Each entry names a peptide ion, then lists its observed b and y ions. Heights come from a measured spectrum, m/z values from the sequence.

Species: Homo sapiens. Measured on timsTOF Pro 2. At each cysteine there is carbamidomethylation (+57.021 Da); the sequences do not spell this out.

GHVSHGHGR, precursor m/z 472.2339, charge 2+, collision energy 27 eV
294.1561 605 b3
381.1881 999 b4
426.2208 480 y4
563.2797 778 y5
650.3117 855 y6
749.3801 211 y7

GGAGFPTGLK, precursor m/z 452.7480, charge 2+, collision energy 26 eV
243.1088 170 b4
260.1969 155 y2
317.2183 199 y3
390.1772 71 b5
418.2660 301 y4
515.3188 999 y5
662.3872 352 y6
719.4086 452 y7
790.4457 167 y8
847.4672 158 y9

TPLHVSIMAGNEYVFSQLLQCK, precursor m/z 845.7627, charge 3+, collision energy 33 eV
307.1435 515 y2
435.2020 676 y3
449.2507 598 b4
504.2708 508 b10 2+
512.2682 628 y8 2+
548.2861 431 y4
625.8135 939 b12 2+
635.3511 54 b6
661.3702 269 y5
707.3452 515 b13 2+
707.8554 389 y11 2+
748.4352 461 b7
756.8794 915 b14 2+
789.4287 365 y6
793.3876 688 y13 2+
830.4136 455 b15 2+
876.4608 371 y7
879.4757 275 b8
894.4264 921 y15 2+
937.9589 604 b17 2+
950.5128 401 b9
994.4844 592 y17 2+
994.5009 443 b18 2+
1007.5342 437 b10
1023.5292 999 y8
1051.0430 347 b19 2+
1115.0723 646 b20 2+
1122.5975 299 y9
1250.6198 66 b12
1285.6609 676 y10
1413.6831 359 b13

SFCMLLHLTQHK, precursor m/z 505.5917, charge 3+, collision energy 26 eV
284.1717 408 y2
412.2303 278 y3
495.2982 878 y8 2+
513.2780 202 y4
526.1788 412 b4
560.8184 515 y9 2+
626.3621 327 y5
640.8337 999 y10 2+
714.3680 443 y11 2+
763.4210 519 y6
876.5050 282 y7
1002.4899 116 b8
1120.6295 202 y9

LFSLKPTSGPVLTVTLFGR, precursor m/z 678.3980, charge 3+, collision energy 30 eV
348.1918 529 b3
379.2088 509 y3
453.7740 694 y8 2+
492.2929 450 y4
514.7924 654 b10 2+
564.3266 794 b11 2+
589.3708 365 b5
593.3406 999 y5
620.8687 674 b12 2+
623.8613 495 y12 2+
671.3925 100 b13 2+
692.4090 519 y6
771.4505 400 b15 2+
793.4567 210 y7
843.5011 694 y16 2+
887.0171 325 y17 2+
906.5407 125 y8
931.5247 285 b9
1127.6459 869 b11